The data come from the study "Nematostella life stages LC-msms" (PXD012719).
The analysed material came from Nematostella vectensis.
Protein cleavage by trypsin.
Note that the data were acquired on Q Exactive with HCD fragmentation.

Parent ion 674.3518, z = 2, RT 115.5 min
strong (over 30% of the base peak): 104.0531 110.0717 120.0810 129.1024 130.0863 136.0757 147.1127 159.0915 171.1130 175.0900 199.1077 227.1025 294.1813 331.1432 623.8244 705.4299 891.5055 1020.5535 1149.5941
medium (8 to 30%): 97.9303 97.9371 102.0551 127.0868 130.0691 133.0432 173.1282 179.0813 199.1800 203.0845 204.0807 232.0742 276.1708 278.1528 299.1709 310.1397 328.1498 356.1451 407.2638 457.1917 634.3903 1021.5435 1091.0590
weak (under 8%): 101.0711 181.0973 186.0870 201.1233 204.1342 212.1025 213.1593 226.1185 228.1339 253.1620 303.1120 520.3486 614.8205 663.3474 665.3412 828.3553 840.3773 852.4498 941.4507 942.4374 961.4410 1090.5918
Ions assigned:
* 102.0551 = Imm-E
* 120.0810 = Imm-F
* 129.1024 = y1-H2O+
* 130.0863 = y1-NH3+
* 147.1127 = y1+
* 159.0915 = Imm-W
* 171.1130 = a2+
* 181.0973 = b2-H2O+
* 186.0870 = internal-AN
* 199.1077 = b2+
* 227.1025 = internal-PE
* 228.1339 = internal-NI
* 276.1708 = y2-H2O+
* 294.1813 = y2+
* 299.1709 = internal-ANI
* 310.1397 = b3-H2O+
* 328.1498 = b3+
* 356.1451 = internal-PEE
* 407.2638 = y3+
* 457.1917 = b4+
* 520.3486 = y4+
* 614.8205 = y10-H2O++
* 623.8244 = y10++
* 634.3903 = y5+
* 665.3412 = precursor-H2O++
* 705.4299 = y6+
* 828.3553 = b7+
* 891.5055 = y7+
* 1020.5535 = y8+
* 1149.5941 = y9+
Proposed sequence: TPEEWANIIFK - 99%
Bonds covered: 10 of 10 | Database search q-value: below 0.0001 | Source protein: Vacuolar protein-sorting-associated protein 25 (NEMVEDRAFT_v1g161954, A7RRM9) | Neutral mass: 1346.689 Da | Residues the ladder does not order: none